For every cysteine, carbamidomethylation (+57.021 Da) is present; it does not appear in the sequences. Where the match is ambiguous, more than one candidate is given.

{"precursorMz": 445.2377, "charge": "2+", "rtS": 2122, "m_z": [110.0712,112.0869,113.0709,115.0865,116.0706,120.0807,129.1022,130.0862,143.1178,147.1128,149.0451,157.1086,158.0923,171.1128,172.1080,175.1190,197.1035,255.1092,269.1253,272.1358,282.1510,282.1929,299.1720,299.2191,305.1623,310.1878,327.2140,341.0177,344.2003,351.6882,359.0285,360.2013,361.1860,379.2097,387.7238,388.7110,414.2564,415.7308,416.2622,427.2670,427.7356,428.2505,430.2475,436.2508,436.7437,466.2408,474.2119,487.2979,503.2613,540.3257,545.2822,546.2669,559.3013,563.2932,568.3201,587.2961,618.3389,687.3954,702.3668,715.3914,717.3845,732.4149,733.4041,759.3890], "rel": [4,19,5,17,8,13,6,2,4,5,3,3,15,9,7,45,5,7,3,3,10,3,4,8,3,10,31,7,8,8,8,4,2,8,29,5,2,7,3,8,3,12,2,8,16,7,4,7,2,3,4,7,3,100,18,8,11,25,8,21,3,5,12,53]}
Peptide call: DRMALQR
Confidence in the match: confident, 99%
Could also be: none
Mods: none
Error: +1.0 ppm
Backbone bonds with an ion: 6 of 6
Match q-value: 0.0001
Source protein: Chaperone protein DnaK (dnaK, A0A857DFR9)
Taxon: Dehalobacter restrictus
Precursor neutral mass: 888.461 Da
Residues the ladder does not order: none
What each peak is: immonium R-17 (112.0869), y1-18 (157.1086), y1-17 (158.0923), y1 (175.1190), b2-17 (255.1092), b2 (272.1358), y6-17^2+ (379.2097), y6^2+ (387.7238), y3 (416.2622), b4 (474.2119), y4 (487.2979), a5 (559.3013), b5 (587.2961), y5 (618.3389)

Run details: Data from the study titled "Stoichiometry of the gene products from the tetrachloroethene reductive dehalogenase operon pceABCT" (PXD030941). Material from Dehalobacter restrictus was analysed. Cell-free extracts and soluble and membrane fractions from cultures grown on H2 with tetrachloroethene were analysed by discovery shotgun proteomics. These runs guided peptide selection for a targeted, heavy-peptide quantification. Protease: trypsin. The peptide ions were fragmented by HCD; the mass spectrometer was Orbitrap Exploris 480.